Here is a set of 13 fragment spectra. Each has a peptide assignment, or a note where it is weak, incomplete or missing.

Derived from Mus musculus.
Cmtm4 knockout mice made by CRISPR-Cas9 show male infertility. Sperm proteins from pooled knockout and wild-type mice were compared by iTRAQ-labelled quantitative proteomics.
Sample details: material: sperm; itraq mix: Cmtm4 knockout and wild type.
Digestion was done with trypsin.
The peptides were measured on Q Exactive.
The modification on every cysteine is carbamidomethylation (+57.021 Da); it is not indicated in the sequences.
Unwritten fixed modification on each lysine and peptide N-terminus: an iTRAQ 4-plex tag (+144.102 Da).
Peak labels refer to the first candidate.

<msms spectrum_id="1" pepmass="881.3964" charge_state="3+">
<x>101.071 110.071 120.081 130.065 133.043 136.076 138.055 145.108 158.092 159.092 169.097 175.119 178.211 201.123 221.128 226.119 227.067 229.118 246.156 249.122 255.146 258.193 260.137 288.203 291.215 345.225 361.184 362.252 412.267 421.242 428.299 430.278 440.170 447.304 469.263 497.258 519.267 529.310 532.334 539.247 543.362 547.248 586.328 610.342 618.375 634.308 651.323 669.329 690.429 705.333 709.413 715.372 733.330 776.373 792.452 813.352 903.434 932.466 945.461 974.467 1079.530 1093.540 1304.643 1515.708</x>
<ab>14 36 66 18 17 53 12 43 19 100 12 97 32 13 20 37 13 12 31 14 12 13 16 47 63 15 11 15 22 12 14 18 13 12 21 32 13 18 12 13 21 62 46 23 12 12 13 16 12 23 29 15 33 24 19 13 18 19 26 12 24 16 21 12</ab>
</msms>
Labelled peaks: 175.119 is y(1) +R, 345.225 is y(3) +AV, 529.310 is y(5) +PS, 586.328 is y(6) +G, 715.372 is y(7) +E, 945.461 is y(9) +TE, 260.137 is b(1) +D, 361.184 is b(2) +T, 547.248 is b(4) +GE, 733.330 is b(5) +W, 903.434 is b(7) +LG, 974.467 is b(8) +A, 158.092 is y(1)-NH3, 705.333 is a(5), 120.081 is imm(F), 133.043 is imm(C(cam)), 159.092 is imm(W), 145.108 is intact tag
Top candidate: DTGEWLGAWDNCFTEEGPSAVR selected as M+1, probability 98%
Modified residues: only the fixed ones | Backbone bonds with an ion: 12 of 21

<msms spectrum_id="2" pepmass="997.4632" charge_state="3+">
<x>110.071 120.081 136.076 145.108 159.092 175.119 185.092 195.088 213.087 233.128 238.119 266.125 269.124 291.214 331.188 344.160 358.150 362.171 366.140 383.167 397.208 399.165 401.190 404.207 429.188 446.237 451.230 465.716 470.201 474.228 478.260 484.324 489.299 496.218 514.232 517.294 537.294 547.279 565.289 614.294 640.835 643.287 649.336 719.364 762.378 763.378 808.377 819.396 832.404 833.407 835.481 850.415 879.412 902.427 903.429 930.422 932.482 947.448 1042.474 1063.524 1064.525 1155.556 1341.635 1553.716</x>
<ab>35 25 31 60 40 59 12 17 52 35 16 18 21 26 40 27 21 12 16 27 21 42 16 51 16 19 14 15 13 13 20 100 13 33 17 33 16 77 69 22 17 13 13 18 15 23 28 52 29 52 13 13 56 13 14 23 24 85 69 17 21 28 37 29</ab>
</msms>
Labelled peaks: 175.119 is y(1) +R, 451.230 is y(3) +FE, 614.294 is y(4) +Y, 808.377 is y(6) +GH, 879.412 is y(7) +A, 1042.474 is y(8) +Y, 1155.556 is y(9) +L, 1341.635 is y(10) +W, 1553.716 is y(12) +PD, 331.188 is b(1) +W, 478.260 is b(2) +F, 565.289 is b(3) +S, 719.364 is b(5) +PG, 833.407 is b(6) +N, 947.448 is b(7) +N, 547.279 is b(3)-H2O, 930.422 is b(7)-NH3, 537.294 is a(3), 185.092 is int SP, 195.088 is int GH, 213.087 is int PD, 266.125 is int AGH, 269.124 is int PGN, 344.160 is int PYT-H2O, 358.150 is int GHY, 362.171 is int PYT, 383.167 is int PGNN, 399.165 is int PDW, 429.188 is int YAGH, 470.201 is int APDW, 643.287 is int PGNNPY, 110.071 is imm(H), 120.081 is imm(F), 136.076 is imm(Y), 159.092 is imm(W), 145.108 is intact tag
Top candidate: WFSPGNNPYTGAPDWLYAGHYFER selected as M+1, probability 99%
Modified residues: only the fixed ones | Backbone bonds with an ion: 15 of 23

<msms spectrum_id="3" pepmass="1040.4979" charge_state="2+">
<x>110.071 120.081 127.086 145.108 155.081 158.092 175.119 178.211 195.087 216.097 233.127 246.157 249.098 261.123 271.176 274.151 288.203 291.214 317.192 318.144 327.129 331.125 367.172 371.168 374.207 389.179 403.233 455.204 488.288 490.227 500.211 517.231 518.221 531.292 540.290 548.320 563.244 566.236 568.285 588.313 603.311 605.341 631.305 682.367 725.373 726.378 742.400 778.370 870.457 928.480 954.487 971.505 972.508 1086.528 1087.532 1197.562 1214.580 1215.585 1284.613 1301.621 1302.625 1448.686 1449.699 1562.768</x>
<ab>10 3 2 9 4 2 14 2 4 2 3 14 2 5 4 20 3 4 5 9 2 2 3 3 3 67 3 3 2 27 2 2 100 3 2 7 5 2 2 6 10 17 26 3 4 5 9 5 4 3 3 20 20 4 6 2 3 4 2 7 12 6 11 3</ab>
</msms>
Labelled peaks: 175.119 is y(1) +R, 288.203 is y(2) +L, 548.320 is y(4) +PY, 605.341 is y(5) +G, 742.400 is y(6) +H, 870.457 is y(7) +Q, 971.505 is y(8) +T, 1086.528 is y(9) +D, 1214.580 is y(10) +Q, 1301.621 is y(11) +S, 1448.686 is y(12) +F, 274.151 is b(1) +E, 389.179 is b(2) +D, 518.221 is b(3) +E, 631.305 is b(4) +I, 778.370 is b(5) +F, 158.092 is y(1)-NH3, 271.176 is y(2)-NH3, 531.292 is y(4)-NH3, 588.313 is y(5)-NH3, 725.373 is y(6)-NH3, 954.487 is y(8)-NH3, 1197.562 is y(10)-NH3, 371.168 is b(2)-H2O, 500.211 is b(3)-H2O, 246.157 is a(1), 490.227 is a(3), 603.311 is a(4), 127.086 is int GP-CO, 155.081 is int GP, 195.087 is int HG, 216.097 is int SQ, 233.127 is int PY-CO, 261.123 is int PY, 318.144 is int GPY, 331.125 is int SQD, 367.172 is int TQH, 374.207 is int PYL, 455.204 is int HGPY, 110.071 is imm(H), 120.081 is imm(F), 145.108 is intact tag, 726.378 is y(6)-NH3 M+1, 972.508 is y(8) M+1, 1087.532 is y(9) M+1, 1215.585 is y(10) M+1, 1302.625 is y(11) M+1, 1449.699 is y(12) M+1
Top candidate: EDEIFSQDTQHGPYLR selected as M+1, probability 99%
Modified residues: only the fixed ones | Backbone bonds with an ion: 14 of 15

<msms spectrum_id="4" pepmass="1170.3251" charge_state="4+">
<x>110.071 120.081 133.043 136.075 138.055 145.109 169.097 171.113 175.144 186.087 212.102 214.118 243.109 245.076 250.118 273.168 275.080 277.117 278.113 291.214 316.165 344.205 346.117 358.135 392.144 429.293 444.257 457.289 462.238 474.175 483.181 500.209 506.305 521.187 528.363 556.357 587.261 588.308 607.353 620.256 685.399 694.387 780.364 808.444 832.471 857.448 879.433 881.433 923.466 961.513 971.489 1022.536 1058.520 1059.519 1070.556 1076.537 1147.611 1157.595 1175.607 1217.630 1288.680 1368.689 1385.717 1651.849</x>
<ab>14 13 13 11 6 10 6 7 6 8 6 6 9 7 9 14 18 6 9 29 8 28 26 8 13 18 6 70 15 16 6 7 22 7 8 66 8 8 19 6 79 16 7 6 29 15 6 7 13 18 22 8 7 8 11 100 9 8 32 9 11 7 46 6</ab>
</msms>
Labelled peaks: 291.214 is y(1) +K, 506.305 is y(3) +SQ, 607.353 is y(4) +T, 694.387 is y(5) +S, 857.448 is y(6) +Y, 971.489 is y(7) +N, 1070.556 is y(8) +V, 1217.630 is y(9) +F, 1385.717 is y(11) +PA, 273.168 is b(1) +Q, 344.205 is b(2) +A, 457.289 is b(3) +L, 556.357 is b(4) +V, 685.399 is b(5) +E, 832.471 is b(6) +F, 961.513 is b(7) +E, 1076.537 is b(8) +D, 1175.607 is b(9) +V, 1288.680 is b(10) +L, 1368.689 is y(11)-NH3, 1058.520 is b(8)-H2O, 1059.519 is b(8)-NH3, 1157.595 is b(9)-H2O, 429.293 is a(3), 528.363 is a(4), 1147.611 is a(9), 169.097 is int PA, 171.113 is int LG, 186.087 is int NA, 214.118 is int VN, 245.076 is int ED, 250.118 is int NY-CO, 275.080 is int CN, 277.117 is int EF, 278.113 is int NY, 316.165 is int PAF, 346.117 is int ACN, 392.144 is int FED, 521.187 is int EFED, 110.071 is imm(H), 120.081 is imm(F), 133.043 is imm(C(cam)), 136.075 is imm(Y), 145.109 is intact tag
Top candidate: QALVEFEDVLGACNAVNYAADN[+0.9840]QIYIAGHPAFVNYSTSQK selected as M+1, probability 35%; else QALVEFEDVLGACNAVN[+0.9840]YAADNQIYIAGHPAFVNYSTSQK selected as M+1, probability 35%; else QALVEFEDVLGACNAVNYAADNQIYIAGHPAFVNYSTSQK selected as M+2, probability 10%; else QALVEFEDVLGACNAVNYAADNQ[+0.9840]IYIAGHPAFVNYSTSQK selected as M+1, probability 10%
A deamidated peptide is hard to tell from a heavier isotope of the unmodified one.

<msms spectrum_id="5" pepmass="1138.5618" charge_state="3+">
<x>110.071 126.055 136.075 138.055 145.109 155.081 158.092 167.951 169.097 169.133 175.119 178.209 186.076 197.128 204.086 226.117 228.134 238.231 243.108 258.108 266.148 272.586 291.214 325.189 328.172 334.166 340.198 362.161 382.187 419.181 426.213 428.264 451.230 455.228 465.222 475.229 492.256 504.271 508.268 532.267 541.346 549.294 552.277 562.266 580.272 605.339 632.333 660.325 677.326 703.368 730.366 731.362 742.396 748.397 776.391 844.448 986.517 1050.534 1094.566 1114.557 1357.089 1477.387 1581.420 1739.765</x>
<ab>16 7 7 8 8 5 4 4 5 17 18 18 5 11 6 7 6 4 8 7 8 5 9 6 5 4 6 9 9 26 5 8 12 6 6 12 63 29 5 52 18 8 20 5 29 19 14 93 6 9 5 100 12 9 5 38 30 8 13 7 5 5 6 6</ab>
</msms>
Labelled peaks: 175.119 is y(1) +R, 492.256 is y(4) +PGY, 605.339 is y(5) +L, 742.396 is y(6) +H, 986.517 is y(8) +PF, 362.161 is b(2) +GC, 419.181 is b(3) +G, 532.267 is b(4) +L, 660.325 is b(5) +Q, 731.362 is b(6) +A, 844.448 is b(7) +L, 158.092 is y(1)-NH3, 475.229 is y(4)-NH3, 334.166 is a(2), 504.271 is a(4), 632.333 is a(5), 703.368 is a(6), 155.081 is int PG, 169.097 is int PA, 169.133 is int PV-CO, 197.128 is int PV, 226.117 is int QP, 228.134 is int VQ, 258.108 is int QE, 266.148 is int PPA, 382.187 is int PFH, 451.230 is int PPAGQ, 580.272 is int PPAGQE, 110.071 is imm(H), 136.075 is imm(Y), 145.109 is intact tag
Top candidate: GCGLQALPPAGQEPVVQECYQPFHLPGYR selected as M+1, probability 85%
Modified residues: only the fixed ones | Backbone bonds with an ion: 11 of 28

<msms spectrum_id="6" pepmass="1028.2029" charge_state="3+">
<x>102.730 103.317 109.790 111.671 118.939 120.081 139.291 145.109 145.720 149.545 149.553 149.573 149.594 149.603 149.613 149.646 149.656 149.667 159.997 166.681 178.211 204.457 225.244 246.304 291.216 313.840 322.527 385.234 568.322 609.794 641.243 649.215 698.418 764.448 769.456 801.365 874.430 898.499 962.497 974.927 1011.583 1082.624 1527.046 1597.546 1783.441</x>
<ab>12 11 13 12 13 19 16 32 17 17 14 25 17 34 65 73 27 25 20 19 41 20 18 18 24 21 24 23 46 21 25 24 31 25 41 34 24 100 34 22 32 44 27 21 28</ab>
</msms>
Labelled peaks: 801.365 is y(14)^2, 698.418 is b(5), 769.456 is b(6) +A, 898.499 is b(7) +E, 1011.583 is b(8) +L, 1082.624 is b(9) +A, 641.243 is int PPEDSD, 145.109 is intact tag
Top candidate: LPLTEAELALIATPPEDSDMASLQQQR selected as M+1, probability 60%

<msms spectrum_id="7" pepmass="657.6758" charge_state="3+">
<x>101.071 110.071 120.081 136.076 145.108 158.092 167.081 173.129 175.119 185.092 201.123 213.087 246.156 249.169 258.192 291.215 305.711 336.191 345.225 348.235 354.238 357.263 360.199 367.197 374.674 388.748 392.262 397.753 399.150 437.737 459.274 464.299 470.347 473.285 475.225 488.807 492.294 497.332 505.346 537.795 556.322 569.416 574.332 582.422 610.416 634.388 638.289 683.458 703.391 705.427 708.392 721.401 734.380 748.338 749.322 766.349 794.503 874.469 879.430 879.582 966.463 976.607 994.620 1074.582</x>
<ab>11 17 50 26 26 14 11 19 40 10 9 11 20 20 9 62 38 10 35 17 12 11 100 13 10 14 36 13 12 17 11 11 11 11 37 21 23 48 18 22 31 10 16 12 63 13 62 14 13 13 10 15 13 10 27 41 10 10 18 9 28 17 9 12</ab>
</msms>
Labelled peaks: 175.119 is y(1) +R, 360.199 is y(4) +GAG, 475.225 is y(5) +D, 638.289 is y(6) +Y, 766.349 is y(7) +Q, 879.430 is y(8) +L, 966.463 is y(9) +S, 708.392 is b(4), 158.092 is y(1)-NH3, 748.338 is y(7)-H2O, 749.322 is y(7)-NH3, 374.674 is y(7)-H2O^2, 497.332 is b(3)-H3PO4, 249.169 is b(3)-H3PO4^2, 610.416 is b(4)-H3PO4, 305.711 is b(4)-H3PO4^2, 354.238 is b(5)-H3PO4^2, 794.503 is b(6)-H3PO4, 874.469 is b(6)-H2O, 397.753 is b(6)-H3PO4^2, 437.737 is b(6)-H2O^2, 994.620 is b(8)-H3PO4, 1074.582 is b(8)-H2O, 537.795 is b(8)-H2O^2, 167.081 is int PS-H2O, 173.129 is int SL-CO, 185.092 is int PS, 201.123 is int SL, 101.071 is imm(Q), 136.076 is imm(Y), 145.108 is intact tag
Top candidate: RLT[+79.9663]LPSLSLQYDGAGR, probability 98%
Modified residues: phosphorylation on T3 | Backbone bonds with an ion: 8 of 15

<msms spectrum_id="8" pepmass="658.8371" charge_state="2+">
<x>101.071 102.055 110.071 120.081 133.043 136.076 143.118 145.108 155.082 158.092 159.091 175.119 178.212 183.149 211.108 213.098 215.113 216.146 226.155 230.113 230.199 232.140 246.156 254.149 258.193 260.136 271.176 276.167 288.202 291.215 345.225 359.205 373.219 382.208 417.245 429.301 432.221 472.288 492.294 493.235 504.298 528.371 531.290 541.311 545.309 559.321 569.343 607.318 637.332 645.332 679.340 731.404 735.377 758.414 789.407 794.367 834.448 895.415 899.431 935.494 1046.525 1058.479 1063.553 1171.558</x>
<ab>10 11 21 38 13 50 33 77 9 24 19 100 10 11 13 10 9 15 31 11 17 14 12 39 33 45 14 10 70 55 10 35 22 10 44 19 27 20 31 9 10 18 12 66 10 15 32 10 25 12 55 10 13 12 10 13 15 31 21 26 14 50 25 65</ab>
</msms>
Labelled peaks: 175.119 is y(1) +R, 288.202 is y(2) +I, 417.245 is y(3) +E, 679.340 is y(5) +FD, 794.367 is y(6) +D, 895.415 is y(7) +T, 1058.479 is y(8) +Y, 258.193 is b(1) +L, 637.332 is b(4) +YTD, 899.431 is b(6) +FD, 158.092 is y(1)-NH3, 271.176 is y(2)-NH3, 504.298 is b(3)-H2O, 230.199 is a(1), 102.055 is imm(E), 120.081 is imm(F), 136.076 is imm(Y), 145.108 is intact tag
Top candidate: LYTDFDEIR selected as M+1, probability 99%
Modified residues: only the fixed ones | Backbone bonds with an ion: 7 of 8

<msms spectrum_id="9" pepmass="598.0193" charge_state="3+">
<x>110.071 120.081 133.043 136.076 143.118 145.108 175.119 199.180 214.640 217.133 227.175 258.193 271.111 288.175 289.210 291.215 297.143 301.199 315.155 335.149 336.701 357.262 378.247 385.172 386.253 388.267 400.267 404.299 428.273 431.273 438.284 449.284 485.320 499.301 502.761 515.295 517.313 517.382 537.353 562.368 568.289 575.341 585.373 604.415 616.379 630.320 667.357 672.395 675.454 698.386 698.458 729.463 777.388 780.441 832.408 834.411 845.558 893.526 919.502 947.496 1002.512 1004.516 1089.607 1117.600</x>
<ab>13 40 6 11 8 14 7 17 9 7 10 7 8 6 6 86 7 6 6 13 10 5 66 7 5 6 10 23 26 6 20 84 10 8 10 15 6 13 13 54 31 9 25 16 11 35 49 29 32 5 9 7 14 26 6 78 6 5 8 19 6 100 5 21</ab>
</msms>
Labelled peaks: 291.215 is y(1) +K, 378.247 is y(2) +S, 449.284 is y(3) +A, 562.368 is y(4) +L, 675.454 is y(5) +L, 845.558 is y(7) +GI, 301.199 is b(2) +VG, 400.267 is b(3) +V, 515.295 is b(4) +D, 630.320 is b(5) +D, 777.388 is b(6) +F, 834.411 is b(7) +G, 947.496 is b(8) +L, 1004.516 is b(9) +G, 1117.600 is b(10) +I, 431.273 is y(3)-H2O, 919.502 is a(8), 1089.607 is a(10), 199.180 is int IL-CO, 227.175 is int IL, 120.081 is imm(F), 145.108 is intact tag
Top candidate: VGVDDFGLGILLASK, probability 99%
Modified residues: only the fixed ones | Backbone bonds with an ion: 13 of 14

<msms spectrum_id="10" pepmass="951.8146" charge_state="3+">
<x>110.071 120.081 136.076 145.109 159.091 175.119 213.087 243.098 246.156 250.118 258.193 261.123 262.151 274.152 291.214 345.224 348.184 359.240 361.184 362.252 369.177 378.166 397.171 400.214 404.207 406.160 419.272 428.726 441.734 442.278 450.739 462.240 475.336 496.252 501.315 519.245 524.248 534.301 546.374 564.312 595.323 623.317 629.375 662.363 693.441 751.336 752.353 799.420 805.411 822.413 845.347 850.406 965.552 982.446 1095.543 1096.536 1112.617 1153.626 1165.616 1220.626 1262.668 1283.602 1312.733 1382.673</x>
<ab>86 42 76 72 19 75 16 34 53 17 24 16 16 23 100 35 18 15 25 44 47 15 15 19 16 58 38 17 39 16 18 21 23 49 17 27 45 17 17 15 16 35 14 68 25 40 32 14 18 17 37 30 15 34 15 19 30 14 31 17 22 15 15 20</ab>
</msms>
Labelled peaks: 175.119 is y(1) +R, 1165.616 is y(9), 1262.668 is y(10) +P, 258.193 is b(1) +L, 662.363 is b(5), 799.420 is b(6) +H, 400.214 is b(6)^2, 450.739 is b(7)^2 +T, 441.734 is b(7)-H2O^2, 110.071 is imm(H), 120.081 is imm(F), 136.076 is imm(Y), 159.091 is imm(W), 145.109 is intact tag
Top candidate: LAFADHTVNYADQPPNSWFIVFR selected as M+1, probability 80%

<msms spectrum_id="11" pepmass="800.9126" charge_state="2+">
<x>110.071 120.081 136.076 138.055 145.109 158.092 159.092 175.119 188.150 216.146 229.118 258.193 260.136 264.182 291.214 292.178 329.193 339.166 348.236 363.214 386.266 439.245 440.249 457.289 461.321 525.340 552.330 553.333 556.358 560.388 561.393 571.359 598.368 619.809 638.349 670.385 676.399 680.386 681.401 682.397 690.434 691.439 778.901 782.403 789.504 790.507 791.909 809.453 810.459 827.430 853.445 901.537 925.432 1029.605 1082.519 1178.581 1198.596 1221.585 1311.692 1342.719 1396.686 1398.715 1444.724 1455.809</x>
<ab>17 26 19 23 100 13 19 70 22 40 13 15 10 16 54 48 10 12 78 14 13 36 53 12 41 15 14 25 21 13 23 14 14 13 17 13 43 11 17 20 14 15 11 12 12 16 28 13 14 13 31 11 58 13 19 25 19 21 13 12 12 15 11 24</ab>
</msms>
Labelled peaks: 175.119 is y(1) +R, 676.399 is y(6), 619.809 is y(11)^2, 216.146 is b(1) +A, 363.214 is b(2) +F, 925.432 is b(7), 158.092 is y(1)-NH3, 1221.585 is y(11)-NH3, 188.150 is a(1), 791.909 is precursor-H2O^2, 120.081 is imm(F), 159.092 is imm(W), 145.109 is intact tag
Top candidate: AFPAWADTSILSR and a sodium ion in place of a proton (+21.982 Da), position not fixed by the fragments, probability 40%

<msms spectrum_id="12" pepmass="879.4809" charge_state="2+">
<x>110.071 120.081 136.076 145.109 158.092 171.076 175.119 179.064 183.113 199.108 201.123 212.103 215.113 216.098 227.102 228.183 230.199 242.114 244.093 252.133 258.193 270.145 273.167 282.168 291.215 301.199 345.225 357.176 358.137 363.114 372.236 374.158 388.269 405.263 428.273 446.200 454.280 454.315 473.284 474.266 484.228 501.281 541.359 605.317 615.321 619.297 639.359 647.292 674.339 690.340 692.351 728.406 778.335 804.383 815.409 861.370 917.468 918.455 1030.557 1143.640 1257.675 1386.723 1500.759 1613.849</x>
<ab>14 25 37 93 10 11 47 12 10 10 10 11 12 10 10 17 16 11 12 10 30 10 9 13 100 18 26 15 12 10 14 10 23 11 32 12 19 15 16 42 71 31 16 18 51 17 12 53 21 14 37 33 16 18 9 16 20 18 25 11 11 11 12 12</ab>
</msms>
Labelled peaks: 175.119 is y(1) +R, 345.225 is y(3) +LG, 474.266 is y(4) +E, 690.340 is y(6) +TD, 804.383 is y(7) +N, 917.468 is y(8) +I, 1030.557 is y(9) +I, 1143.640 is y(10) +L, 1257.675 is y(11) +N, 1386.723 is y(12) +E, 1500.759 is y(13) +N, 258.193 is b(1) +I, 372.236 is b(2) +N, 501.281 is b(3) +E, 615.321 is b(4) +N, 728.406 is b(5) +L, 158.092 is y(1)-NH3, 215.113 is y(2)-NH3, 230.199 is a(1), 473.284 is a(3), 357.176 is int ENL, 358.137 is int NEN, 145.109 is intact tag
Top candidate: INENLIINTDELGR, probability 99%
Modified residues: only the fixed ones | Backbone bonds with an ion: 11 of 13

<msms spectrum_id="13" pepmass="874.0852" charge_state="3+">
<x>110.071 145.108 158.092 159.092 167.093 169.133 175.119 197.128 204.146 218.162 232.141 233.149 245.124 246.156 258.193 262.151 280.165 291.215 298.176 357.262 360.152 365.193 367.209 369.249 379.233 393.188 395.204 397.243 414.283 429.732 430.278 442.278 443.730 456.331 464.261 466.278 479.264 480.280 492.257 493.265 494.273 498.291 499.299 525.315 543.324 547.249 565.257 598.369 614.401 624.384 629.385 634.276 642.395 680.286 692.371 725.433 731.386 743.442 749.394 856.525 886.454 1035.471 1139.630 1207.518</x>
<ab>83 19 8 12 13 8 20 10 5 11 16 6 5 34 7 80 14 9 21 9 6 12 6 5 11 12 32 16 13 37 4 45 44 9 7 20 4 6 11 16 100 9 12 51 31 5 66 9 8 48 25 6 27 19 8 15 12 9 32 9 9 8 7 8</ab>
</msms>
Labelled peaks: 175.119 is y(1) +R, 262.151 is y(2) +S, 565.257 is y(5) +STD, 680.286 is y(6) +N[+0.9840], 1035.471 is y(9) +NLQ, 1207.518 is y(11) +GD, 232.141 is b(1) +S, 395.204 is b(2) +Y, 494.273 is b(3) +V, 692.371 is b(5) +PT, 749.394 is b(6) +G, 886.454 is b(7) +H, 443.730 is b(7)^2, 493.265 is b(8)^2 +V, 158.092 is y(1)-NH3, 245.124 is y(2)-NH3, 360.152 is y(3)-NH3, 547.249 is y(5)-H2O, 731.386 is b(6)-H2O, 204.146 is a(1), 367.209 is a(2), 466.278 is a(3), 169.133 is int VP-CO, 197.128 is int VP, 280.165 is int VPT-H2O, 298.176 is int VPT, 393.188 is int PTGH, 492.257 is int PTGHV, 110.071 is imm(H), 159.092 is imm(W), 145.108 is intact tag
Top candidate: SYVPTGHVWLEGDNLQN[+0.9840]STDSR, probability 99%
Modified residues: deamidation on N17 | Backbone bonds with an ion: 13 of 21